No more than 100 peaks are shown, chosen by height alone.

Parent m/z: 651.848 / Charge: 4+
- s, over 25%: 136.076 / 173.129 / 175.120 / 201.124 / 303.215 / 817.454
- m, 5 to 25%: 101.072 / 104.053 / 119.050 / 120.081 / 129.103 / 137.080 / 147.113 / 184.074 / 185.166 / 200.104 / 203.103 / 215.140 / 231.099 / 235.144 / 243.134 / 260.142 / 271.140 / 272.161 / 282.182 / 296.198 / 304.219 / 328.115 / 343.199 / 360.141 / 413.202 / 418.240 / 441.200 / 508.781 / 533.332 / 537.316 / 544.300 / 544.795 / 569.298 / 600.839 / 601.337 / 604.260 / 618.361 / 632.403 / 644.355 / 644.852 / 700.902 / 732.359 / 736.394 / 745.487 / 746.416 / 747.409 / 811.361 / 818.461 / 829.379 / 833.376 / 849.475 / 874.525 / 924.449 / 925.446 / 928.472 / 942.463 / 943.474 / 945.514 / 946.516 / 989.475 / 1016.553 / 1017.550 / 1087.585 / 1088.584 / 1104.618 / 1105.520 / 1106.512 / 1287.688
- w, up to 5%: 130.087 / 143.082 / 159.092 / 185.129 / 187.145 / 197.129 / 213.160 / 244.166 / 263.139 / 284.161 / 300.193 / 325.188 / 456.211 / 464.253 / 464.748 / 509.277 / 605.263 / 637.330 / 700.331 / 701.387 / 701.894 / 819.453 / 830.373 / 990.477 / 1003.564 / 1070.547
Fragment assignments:
  175.120 y1+
  303.215 y2+
  418.240 y3+
  618.361 y5+
  746.416 y6+
  817.454 y7+
  945.514 y8+
  1016.553 y9+
  508.781 y9++
  1087.585 y10+
  544.300 y10++
  600.839 y11++
  1287.688 y12+
  644.355 y12++
  700.902 y13++
  243.134 b2+
  829.379 b7+
  942.463 b8+
  1105.520 b9+
  928.472 y8-NH3+
  464.253 y8-H2O++
  464.748 y8-NH3++
  1070.547 y10-NH3+
  811.361 b7-H2O+
  924.449 b8-H2O+
  215.140 a2+
  143.082 internal-AA
  173.129 internal-LS-CO
  185.129 internal-LA
  185.166 internal-VL-CO
  200.104 internal-AQ
  201.124 internal-LS
  213.160 internal-VL
  235.144 internal-YV-CO
  260.142 internal-MK
  263.139 internal-YV
  271.140 internal-AAQ
  272.161 internal-SLA
  282.182 internal-VLS-H2O
  300.193 internal-VLS
  328.115 internal-PDD
  343.199 internal-SLAA
  441.200 internal-PDDI
  456.211 internal-KPDD
  604.260 internal-PDDIY
  101.072 imm(Q)
  104.053 imm(M)
  136.076 imm(Y)
  137.080 imm(Y) isotope
  304.219 y2+ isotope
  601.337 y11++ isotope
  605.263 internal-PDDIY isotope
  644.852 y12++ isotope
  818.461 y7+ isotope
  925.446 b8-H2O+ isotope
  943.474 b8+ isotope
  946.516 y8+ isotope
  1017.550 y9+ isotope
  1088.584 y10+ isotope
Best candidate: ELMKPDDIYVLSLAAQAQSLDKR [confident]
Theoretical neutral mass: 2603.3629 Da
Bonds covered: 16 of 22
Residues the ladder does not order: E1-L2, M3-D7, S19-L20

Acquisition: The sample originates from Neurospora crassa. Recorded for this sample: strain: FGSC 2489; genotype: wild type; medium: Vogel's salts, pre-grown on 2% sucrose; treatment: cellobiose; dose: 0.5%; time: 2 minute. Proteins were subjected to digestion with trypsin. Measurements were performed with Q Exactive as the instrument.